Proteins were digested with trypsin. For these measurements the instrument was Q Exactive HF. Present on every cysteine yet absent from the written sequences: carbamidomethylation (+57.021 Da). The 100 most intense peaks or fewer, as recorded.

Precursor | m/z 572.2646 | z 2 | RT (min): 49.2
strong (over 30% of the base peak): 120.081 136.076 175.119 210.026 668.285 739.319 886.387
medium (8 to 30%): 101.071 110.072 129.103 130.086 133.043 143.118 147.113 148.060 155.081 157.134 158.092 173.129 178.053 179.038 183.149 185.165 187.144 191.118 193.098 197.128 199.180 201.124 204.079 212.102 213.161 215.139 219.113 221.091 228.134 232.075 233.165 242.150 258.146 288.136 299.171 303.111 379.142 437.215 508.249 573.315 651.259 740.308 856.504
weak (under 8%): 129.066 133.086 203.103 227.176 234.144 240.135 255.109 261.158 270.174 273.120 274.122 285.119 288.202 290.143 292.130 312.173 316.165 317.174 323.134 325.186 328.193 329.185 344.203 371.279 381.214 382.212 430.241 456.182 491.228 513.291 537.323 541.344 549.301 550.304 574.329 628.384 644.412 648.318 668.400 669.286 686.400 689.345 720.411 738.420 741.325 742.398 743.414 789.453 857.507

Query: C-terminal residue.
It is arginine (R).

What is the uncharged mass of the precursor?
In daltons, 1142.515, from (m/z − 1.00728) × 2.

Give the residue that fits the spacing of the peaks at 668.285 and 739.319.
Difference 71.034, in line with alanine (A) (residue mass 71.037).

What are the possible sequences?
SGIFACAFDR, 0.99

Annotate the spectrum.
imm F	120.08
imm C(cam)	133.04
y1-NH3	158.09
y1	175.12
int(FA-CO)	191.12
int(AC-CO)	204.08
int(FA)	219.11
int(AC)	232.08
int(IF-CO)	233.17
b3-H2O	240.14
b3	258.15
int(IF)	261.16
y2-NH3	273.12
y2	290.14
int(ACA)	303.11
int(FAC)	379.14
y3	437.22
y4-NH3	491.23
y4	508.25
y5-NH3	651.26
y5	668.29
y5 isotope	669.29
y6	739.32
y7	886.39

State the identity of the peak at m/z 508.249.
m/z 508.249 is y4: the last 4 residues (AFDR), charge 1+.

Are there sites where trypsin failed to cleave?
Zero.